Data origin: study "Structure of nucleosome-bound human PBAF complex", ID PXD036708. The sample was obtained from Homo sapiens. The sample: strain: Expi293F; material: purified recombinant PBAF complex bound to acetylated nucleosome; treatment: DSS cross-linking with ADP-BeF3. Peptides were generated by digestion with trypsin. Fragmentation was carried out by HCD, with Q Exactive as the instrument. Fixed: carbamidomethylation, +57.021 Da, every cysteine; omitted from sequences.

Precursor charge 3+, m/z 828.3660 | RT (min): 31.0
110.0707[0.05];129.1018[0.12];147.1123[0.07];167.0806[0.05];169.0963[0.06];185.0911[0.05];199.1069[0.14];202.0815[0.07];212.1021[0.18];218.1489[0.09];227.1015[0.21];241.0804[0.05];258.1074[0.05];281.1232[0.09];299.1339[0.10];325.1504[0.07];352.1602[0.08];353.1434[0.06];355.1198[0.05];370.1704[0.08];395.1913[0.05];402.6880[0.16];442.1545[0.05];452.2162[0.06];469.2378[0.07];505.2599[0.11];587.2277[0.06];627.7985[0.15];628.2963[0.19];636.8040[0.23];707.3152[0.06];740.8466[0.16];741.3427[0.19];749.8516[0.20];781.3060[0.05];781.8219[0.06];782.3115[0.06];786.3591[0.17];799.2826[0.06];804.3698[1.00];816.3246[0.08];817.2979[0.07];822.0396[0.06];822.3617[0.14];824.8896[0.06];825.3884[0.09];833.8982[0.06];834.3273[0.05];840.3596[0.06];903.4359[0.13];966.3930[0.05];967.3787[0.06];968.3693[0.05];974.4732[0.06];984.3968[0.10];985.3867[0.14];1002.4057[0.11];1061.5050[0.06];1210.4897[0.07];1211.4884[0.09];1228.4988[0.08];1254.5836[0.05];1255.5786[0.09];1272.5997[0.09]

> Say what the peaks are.
147.1123: y1 +K, 218.1489: y2 +A, 505.2599: y5 +GTE, 707.3152: y7 +SD, 804.3698: y8 +P, 402.6880: y8++, 903.4359: y9 +V, 974.4732: y10 +A, 1061.5050: y11 +S, 1272.5997: y13 +PN, 636.8040: y13++, 749.8516: y15++ +PE, 833.8982: y17++ +PA, 241.0804: b2 +[Gln->pyro-Glu]-QE, 355.1198: b3 +N, 442.1545: b4 +S, 817.2979: b8, 985.3867: b10 +PA, 129.1018: y1-H2O, 786.3591: y8-H2O, 1254.5836: y13-H2O, 1255.5786: y13-NH3, 627.7985: y13-H2O++, 628.2963: y13-NH3++, 740.8466: y15-H2O++, 741.3427: y15-NH3++, 824.8896: y17-H2O++, 825.3884: y17-NH3++, 799.2826: b8-H2O, 967.3787: b10-H2O, 822.3617: p-H2O+++, 167.0806: int SP-H2O, 169.0963: int PA, 185.0911: int SP, 199.1069: int PE-CO, 202.0815: int NS, 212.1021: int PN, 227.1015: int PE, 281.1232: int PNS-H2O, 299.1339: int PNS, 370.1704: int PNSA, 395.1913: int PAPE, 469.2378: int PNSAV, 587.2277: int PSDGTE

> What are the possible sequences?
- [Gln->pyro-Glu]-QENSSNSSPAPEPNSAVPSDGTEAK | probable

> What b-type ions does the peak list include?
b2, b3, b4, b8 and b10.